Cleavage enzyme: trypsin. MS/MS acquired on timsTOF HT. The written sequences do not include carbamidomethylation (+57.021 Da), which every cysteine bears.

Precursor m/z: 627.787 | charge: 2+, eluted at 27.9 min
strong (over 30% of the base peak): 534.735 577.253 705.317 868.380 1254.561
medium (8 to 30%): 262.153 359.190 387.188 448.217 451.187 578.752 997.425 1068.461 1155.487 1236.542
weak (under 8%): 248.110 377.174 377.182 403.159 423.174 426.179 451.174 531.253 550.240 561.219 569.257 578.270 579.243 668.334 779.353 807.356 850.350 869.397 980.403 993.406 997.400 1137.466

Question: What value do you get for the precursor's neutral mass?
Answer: 1253.559 Da, where the mass equals 2 times (m/z − 1.00728).

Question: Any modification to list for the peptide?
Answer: No, none.

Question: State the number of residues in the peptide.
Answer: A total of 11 residues.

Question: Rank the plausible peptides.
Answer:
1. VSAEYQEADSR (0.99)

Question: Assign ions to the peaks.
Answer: [(262.153, "y2"), (359.190, "a4"), (377.174, "y3"), (387.188, "b4"), (426.179, "y7-NH3^2+"), (448.217, "y4"), (534.735, "y9^2+"), (550.240, "b5"), (577.253, "y5"), (705.317, "y6"), (779.353, "a7"), (807.356, "b7"), (868.380, "y7"), (980.403, "y8-NH3"), (993.406, "b9"), (997.425, "y8"), (1068.461, "y9"), (1137.466, "y10-H2O"), (1155.487, "y10"), (1254.561, "p")]

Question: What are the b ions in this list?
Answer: b4, b5, b7 and b9.

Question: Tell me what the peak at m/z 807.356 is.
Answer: Assignment for m/z 807.356: b7, i.e. the first 7 residues (VSAEYQE), charge 1+.

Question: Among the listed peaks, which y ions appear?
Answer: y2, y3, y4, y5, y6, y7, y8, y9 and y10.

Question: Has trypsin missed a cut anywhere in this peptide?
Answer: Zero.